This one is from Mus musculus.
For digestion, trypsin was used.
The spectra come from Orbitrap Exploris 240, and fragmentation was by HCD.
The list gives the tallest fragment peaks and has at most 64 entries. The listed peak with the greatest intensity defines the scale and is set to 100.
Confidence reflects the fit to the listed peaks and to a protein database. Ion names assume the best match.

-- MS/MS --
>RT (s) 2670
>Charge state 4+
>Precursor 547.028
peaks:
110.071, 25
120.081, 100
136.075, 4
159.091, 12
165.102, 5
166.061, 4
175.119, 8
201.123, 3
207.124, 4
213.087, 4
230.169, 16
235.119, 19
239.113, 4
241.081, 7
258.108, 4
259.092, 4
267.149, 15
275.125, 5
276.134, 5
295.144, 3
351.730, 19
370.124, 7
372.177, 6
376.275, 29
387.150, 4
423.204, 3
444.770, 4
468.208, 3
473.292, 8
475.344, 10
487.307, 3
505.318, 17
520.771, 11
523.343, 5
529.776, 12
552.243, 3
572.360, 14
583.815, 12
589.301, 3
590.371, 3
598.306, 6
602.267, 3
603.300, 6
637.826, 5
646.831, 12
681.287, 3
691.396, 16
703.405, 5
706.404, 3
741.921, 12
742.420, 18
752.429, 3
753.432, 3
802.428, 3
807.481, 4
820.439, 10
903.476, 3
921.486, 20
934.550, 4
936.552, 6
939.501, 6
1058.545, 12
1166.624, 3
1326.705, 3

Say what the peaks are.
120.081 immonium F; 376.275 y1; 110.071 immonium H; 921.486 y5; 235.119 int PH; 505.318 y2; 230.169 whole tag; 691.396 y3; 267.149 a2; 159.091 immonium W; 646.831 y8++; 529.776 y6++; 1058.545 y6; 520.771 y6-H2O++; 820.439 y4; 241.081 int EE-H2O; 372.177 int PHH; 598.306 y7++; 637.826 y8-H2O++; 276.134 int FQ; 275.125 int HH; 258.108 int QE; 239.113 int HT; 259.092 int EE; 387.150 int QEE; 207.124 int PH-CO; 589.301 y7-H2O++; 487.307 y2-H2O; 602.267 int PHHTE; 423.204 b3; 295.144 b2; 681.287 b5; 552.243 b4; 802.428 y4-H2O; 903.476 y5-H2O

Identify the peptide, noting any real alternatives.
1. FFQEEVIPHHTEWEK(tmt) | near certain

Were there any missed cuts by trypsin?
None were missed.

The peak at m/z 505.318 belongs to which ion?
The peak at m/z 505.318 is the ion y2, which here means the last 2 residues (EK), charge 1+.